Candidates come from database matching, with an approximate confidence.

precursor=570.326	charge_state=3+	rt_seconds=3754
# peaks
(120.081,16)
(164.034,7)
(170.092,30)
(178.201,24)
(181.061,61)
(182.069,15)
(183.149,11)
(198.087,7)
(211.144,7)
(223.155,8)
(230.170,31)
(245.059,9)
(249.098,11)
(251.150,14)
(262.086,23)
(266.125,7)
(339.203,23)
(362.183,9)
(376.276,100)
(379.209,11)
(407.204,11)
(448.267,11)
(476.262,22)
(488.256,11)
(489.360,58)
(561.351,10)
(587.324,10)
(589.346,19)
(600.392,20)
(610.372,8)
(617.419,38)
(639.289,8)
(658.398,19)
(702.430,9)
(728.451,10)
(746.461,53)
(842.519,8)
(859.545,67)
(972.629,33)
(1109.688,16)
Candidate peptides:
  NM[+15.9949]PLQHLLEQIK[+229.1629] (confidence 99%)
PTMs: oxidation on M2 and a TMT 6/10/11-plex tag on K12; Elemental formula: C73[13C]4H130N19[15N]O21S; Calculated mass: 1707.9545 Da; Share of listed intensity explained: 71%; Bonds covered: 8 of 11; Protein match: Desmoplakin (Dsp, E9Q557); Residues whose order the peaks leave open: N1-M2, P3-Q5
Labelled peaks: y1 = 376.276 | y5 = 859.545 | y2 = 489.360 | y4 = 746.461 | y3 = 617.419 | y6 = 972.629 | cleaved tag = 230.170 | int(PLQ) = 339.203 | b2 = 262.086 | int(PLQH) = 476.262 | y3-NH3 = 600.392 | int(PLQHL) = 589.346 | y7 = 1109.688 | int(HL) = 251.150 | int(PL-CO) = 183.149 | int(LQH) = 379.209 | y4-H2O = 728.451 | b2-NH3 = 245.059 | int(PLQHLL) = 702.430 | y8-H2O 2+ = 610.372 | int(HL-CO) = 223.155 | y5-NH3 = 842.519 | int(PL) = 211.144 | b2-CH4SO = 198.087 | int(QH) = 266.125

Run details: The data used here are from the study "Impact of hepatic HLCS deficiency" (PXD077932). Sample: Mus musculus. Peptides were produced with trypsin as the protease. Note that the data were acquired on Orbitrap Fusion Lumos with HCD fragmentation.